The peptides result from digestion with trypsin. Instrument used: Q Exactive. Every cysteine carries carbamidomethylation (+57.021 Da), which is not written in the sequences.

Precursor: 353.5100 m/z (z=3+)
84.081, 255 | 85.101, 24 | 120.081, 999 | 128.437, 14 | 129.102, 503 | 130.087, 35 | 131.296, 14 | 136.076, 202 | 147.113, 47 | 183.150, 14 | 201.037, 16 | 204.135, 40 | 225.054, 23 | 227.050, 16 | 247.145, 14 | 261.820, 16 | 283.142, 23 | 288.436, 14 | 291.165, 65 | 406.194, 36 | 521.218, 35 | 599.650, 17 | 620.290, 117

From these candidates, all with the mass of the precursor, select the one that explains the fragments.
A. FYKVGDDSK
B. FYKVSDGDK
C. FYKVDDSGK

C; FYKVDDSGK. Matched b and y ion counts: 3 for A, 3 for B and 6 for C.

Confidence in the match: almost certain, 99%
Ions assigned:
m/z 84.081: Imm-K-NH3
m/z 120.081: Imm-F
m/z 129.102: y1-H2O
m/z 130.087: y1-NH3
m/z 136.076: Imm-Y
m/z 147.113: y1
m/z 204.135: y2
m/z 283.142: a2
m/z 291.165: y3
m/z 406.194: y4
m/z 521.218: y5
m/z 620.290: y6